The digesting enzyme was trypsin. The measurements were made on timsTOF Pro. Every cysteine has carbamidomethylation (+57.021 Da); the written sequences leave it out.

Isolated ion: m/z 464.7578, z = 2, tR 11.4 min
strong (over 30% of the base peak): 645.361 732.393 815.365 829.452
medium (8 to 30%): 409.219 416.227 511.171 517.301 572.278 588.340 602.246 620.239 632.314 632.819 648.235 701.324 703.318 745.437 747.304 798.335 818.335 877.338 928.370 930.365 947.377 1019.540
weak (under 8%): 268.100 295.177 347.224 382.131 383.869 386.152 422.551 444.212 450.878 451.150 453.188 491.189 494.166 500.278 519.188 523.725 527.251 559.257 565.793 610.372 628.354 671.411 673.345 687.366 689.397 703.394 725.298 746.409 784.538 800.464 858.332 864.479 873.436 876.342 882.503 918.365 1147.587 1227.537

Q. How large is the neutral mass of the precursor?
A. That works out to 927.501 Da: (m/z − 1.00728) × 2.

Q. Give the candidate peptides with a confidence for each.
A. VPSGAASALR (99%)

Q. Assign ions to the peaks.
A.
500.278 y5-NH3
517.301 y5
588.340 y6
645.361 y7
732.393 y8

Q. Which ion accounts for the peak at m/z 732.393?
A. That peak, m/z 732.393, is y8: the last 8 residues (SGAASALR), charge 1+.

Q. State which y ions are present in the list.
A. y5, y6, y7 and y8.